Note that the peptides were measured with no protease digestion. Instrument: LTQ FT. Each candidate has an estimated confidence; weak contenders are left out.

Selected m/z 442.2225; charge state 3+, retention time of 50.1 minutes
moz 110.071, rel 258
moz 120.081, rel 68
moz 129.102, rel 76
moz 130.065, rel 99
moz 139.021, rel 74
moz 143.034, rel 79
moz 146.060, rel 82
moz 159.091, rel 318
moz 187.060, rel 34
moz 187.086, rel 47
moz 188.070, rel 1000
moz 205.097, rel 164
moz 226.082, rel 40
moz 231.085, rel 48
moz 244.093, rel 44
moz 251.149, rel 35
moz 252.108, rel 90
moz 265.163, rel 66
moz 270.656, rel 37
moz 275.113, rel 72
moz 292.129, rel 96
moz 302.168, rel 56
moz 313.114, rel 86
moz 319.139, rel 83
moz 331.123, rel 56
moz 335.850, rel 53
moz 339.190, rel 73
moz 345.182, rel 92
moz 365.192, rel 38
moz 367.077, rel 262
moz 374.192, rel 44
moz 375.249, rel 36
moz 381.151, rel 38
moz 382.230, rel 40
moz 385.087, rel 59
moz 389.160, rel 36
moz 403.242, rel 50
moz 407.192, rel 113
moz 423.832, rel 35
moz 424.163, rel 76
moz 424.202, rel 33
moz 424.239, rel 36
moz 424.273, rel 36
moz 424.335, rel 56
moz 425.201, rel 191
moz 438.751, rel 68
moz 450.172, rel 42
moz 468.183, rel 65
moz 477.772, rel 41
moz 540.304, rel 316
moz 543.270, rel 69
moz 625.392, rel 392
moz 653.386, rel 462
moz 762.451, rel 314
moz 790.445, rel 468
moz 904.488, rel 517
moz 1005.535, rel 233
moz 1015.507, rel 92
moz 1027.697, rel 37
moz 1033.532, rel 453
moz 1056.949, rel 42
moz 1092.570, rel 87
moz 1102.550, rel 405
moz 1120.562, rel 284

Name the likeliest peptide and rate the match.
RVFHIHNESW, probability 0.99

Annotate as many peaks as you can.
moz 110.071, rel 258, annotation Imm-H
moz 120.081, rel 68, annotation b2-NH3 2+
moz 129.102, rel 76, annotation ?
moz 130.065, rel 99, annotation ?
moz 139.021, rel 74, annotation ?
moz 143.034, rel 79, annotation ?
moz 146.060, rel 82, annotation ?
moz 159.091, rel 318, annotation Imm-W
moz 187.060, rel 34, annotation ?
moz 187.086, rel 47, annotation y1-H2O
moz 188.070, rel 1000, annotation ?
moz 205.097, rel 164, annotation y1
moz 226.082, rel 40, annotation NE-H2O internal
moz 231.085, rel 48, annotation ?
moz 244.093, rel 44, annotation NE internal
moz 251.149, rel 35, annotation HI internal
moz 252.108, rel 90, annotation HN internal
moz 265.163, rel 66, annotation ?
moz 270.656, rel 37, annotation b4 2+
moz 275.113, rel 72, annotation ?
moz 292.129, rel 96, annotation y2
moz 302.168, rel 56, annotation ?
moz 313.114, rel 86, annotation NES-H2O internal
moz 319.139, rel 83, annotation ?
moz 331.123, rel 56, annotation NES internal
moz 335.850, rel 53, annotation ?
moz 339.190, rel 73, annotation ?
moz 345.182, rel 92, annotation ?
moz 365.192, rel 38, annotation IHN internal
moz 367.077, rel 262, annotation ?
moz 374.192, rel 44, annotation ?
moz 375.249, rel 36, annotation a3
moz 381.151, rel 38, annotation HNE internal
moz 382.230, rel 40, annotation ?
moz 385.087, rel 59, annotation ?
moz 389.160, rel 36, annotation ?
moz 403.242, rel 50, annotation b3
moz 407.192, rel 113, annotation ?
moz 423.832, rel 35, annotation ?
moz 424.163, rel 76, annotation ?
moz 424.202, rel 33, annotation ?
moz 424.239, rel 36, annotation ?
moz 424.273, rel 36, annotation ?
moz 424.335, rel 56, annotation ?
moz 425.201, rel 191, annotation ?
moz 438.751, rel 68, annotation ?
moz 450.172, rel 42, annotation ?
moz 468.183, rel 65, annotation HNES internal
moz 477.772, rel 41, annotation ?
moz 540.304, rel 316, annotation b4
moz 543.270, rel 69, annotation ?
moz 625.392, rel 392, annotation a5
moz 653.386, rel 462, annotation b5
moz 762.451, rel 314, annotation a6
moz 790.445, rel 468, annotation b6
moz 904.488, rel 517, annotation b7
moz 1005.535, rel 233, annotation a8
moz 1015.507, rel 92, annotation ?
moz 1027.697, rel 37, annotation ?
moz 1033.532, rel 453, annotation b8
moz 1056.949, rel 42, annotation ?
moz 1092.570, rel 87, annotation a9
moz 1102.550, rel 405, annotation b9-H2O
moz 1120.562, rel 284, annotation b9

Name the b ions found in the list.
b3, b4, b5, b6, b7, b8 and b9.